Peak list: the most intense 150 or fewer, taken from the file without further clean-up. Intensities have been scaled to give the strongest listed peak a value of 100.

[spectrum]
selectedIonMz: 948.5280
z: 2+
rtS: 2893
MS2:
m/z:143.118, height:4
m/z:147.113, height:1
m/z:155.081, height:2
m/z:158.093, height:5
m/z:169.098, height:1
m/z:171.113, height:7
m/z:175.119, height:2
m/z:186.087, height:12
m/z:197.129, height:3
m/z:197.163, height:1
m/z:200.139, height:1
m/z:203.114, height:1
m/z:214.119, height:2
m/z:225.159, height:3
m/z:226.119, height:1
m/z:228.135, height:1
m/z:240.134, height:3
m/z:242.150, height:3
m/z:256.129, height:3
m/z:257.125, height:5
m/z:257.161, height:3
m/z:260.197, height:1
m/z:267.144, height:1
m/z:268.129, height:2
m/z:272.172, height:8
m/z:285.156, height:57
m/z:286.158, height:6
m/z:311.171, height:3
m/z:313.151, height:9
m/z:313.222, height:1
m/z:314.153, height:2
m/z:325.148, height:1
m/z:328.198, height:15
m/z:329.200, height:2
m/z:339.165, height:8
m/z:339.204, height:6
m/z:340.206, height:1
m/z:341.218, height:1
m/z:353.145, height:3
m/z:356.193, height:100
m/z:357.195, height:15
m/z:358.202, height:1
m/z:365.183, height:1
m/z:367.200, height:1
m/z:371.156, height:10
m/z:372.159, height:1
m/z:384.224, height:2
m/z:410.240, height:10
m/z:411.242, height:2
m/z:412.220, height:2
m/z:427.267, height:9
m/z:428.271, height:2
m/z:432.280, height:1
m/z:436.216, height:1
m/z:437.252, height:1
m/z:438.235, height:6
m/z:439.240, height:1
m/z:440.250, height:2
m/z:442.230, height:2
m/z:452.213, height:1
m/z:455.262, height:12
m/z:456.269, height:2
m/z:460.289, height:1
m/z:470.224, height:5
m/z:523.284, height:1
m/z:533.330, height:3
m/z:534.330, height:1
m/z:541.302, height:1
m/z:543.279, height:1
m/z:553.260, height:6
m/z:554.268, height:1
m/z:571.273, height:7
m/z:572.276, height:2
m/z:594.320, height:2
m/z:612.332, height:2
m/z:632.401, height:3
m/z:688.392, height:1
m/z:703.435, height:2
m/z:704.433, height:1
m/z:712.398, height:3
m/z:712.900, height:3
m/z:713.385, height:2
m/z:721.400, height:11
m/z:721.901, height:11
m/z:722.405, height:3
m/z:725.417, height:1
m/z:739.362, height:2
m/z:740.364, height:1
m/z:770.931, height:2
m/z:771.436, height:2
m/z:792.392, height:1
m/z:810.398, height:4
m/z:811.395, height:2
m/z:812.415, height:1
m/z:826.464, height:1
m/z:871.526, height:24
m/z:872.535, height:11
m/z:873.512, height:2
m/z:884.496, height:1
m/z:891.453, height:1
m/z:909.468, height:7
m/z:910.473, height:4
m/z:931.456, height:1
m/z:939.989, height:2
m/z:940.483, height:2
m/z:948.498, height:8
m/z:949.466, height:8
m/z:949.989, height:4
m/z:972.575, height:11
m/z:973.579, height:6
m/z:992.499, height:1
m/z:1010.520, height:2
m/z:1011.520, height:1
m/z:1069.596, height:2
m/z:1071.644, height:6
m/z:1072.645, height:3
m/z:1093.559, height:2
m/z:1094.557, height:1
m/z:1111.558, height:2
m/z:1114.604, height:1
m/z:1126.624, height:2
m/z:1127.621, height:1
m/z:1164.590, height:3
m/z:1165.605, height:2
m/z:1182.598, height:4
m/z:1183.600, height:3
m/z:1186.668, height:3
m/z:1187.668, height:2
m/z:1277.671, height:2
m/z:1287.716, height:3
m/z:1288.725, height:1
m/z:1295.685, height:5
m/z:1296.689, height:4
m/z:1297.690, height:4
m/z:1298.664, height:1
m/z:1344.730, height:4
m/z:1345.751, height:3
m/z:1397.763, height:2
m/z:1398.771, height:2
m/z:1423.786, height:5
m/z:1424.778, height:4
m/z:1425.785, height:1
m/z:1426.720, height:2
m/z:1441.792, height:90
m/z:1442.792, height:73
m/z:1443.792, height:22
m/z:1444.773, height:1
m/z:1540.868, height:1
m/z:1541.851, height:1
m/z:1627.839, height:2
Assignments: 147.113 -> y1 +K | 260.197 -> y2 +I | 432.280 -> y4 +TA | 533.330 -> y5 +T | 632.401 -> y6 +V | 703.435 -> y7 +A | 871.526 -> y9 +PA | 972.575 -> y10 +T | 1071.644 -> y11 +V | 1186.668 -> y12 +D | 1287.716 -> y13 +T | 1344.730 -> y14 +G | 1441.792 -> y15 +P | 721.400 -> y15^2 | 1540.868 -> y16 +V | 770.931 -> y16^2 | 171.113 -> b2 +AV | 285.156 -> b3 +N | 356.193 -> b4 +A | 455.262 -> b5 +V | 313.222 -> y3-H2O | 1423.786 -> y15-H2O | 712.398 -> y15-H2O^2 | 267.144 -> b3-H2O | 268.129 -> b3-NH3 | 339.165 -> b4-NH3 | 437.252 -> b5-H2O | 438.235 -> b5-NH3 | 143.118 -> a2 | 257.161 -> a3 | 328.198 -> a4 | 427.267 -> a5 | 155.081 -> int(PG) | 158.093 -> int(NA-CO) | 169.098 -> int(PA) | 186.087 -> int(NA) | 197.129 -> int(VP) | 214.119 -> int(VN) | 240.134 -> int(PAA) | 242.150 -> int(AAV) | 256.129 -> int(PGT) | 339.204 -> int(PAAV) | 371.156 -> int(PGTD) | 384.224 -> int(VNAV) | 440.250 -> int(PAAVT) | 470.224 -> int(PGTDV) | 541.302 -> int(PAAVTT) | 571.273 -> int(PGTDVT) | 286.158 -> b3 isotope | 329.200 -> a4 isotope | 340.206 -> int(PAAV) isotope | 357.195 -> b4 isotope | 358.202 -> b4 2nd isotope | 372.159 -> int(PGTD) isotope | 428.271 -> a5 isotope | 439.240 -> b5-NH3 isotope | 456.269 -> b5 isotope | 534.330 -> y5 isotope | 572.276 -> int(PGTDVT) isotope | 704.433 -> y7 isotope | 712.900 -> y15-H2O^2 isotope | 721.901 -> y15^2 isotope | 722.405 -> y15^2 2nd isotope | 771.436 -> y16^2 isotope | 872.535 -> y9 isotope | 973.579 -> y10 isotope | 1072.645 -> y11 isotope | 1187.668 -> y12 isotope | 1288.725 -> y13 isotope | 1424.778 -> y15-H2O isotope | 1425.785 -> y15-H2O 2nd isotope | 1442.792 -> y15 isotope | 1443.792 -> y15 2nd isotope
Match: AVNAVPGTDVTPAAVTTAIK
Conf.: 0.99
Explained intensity: 78%; Bonds covered: 16 of 19; Measured neutral mass: 1895.041 Da

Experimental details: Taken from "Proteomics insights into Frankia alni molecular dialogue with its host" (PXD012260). Sample species: Frankia alni ACN14a. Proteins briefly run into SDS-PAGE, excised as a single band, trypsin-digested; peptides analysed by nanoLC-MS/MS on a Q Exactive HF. Experimental condition: strain: ACN14a. The proteins had been digested by trypsin.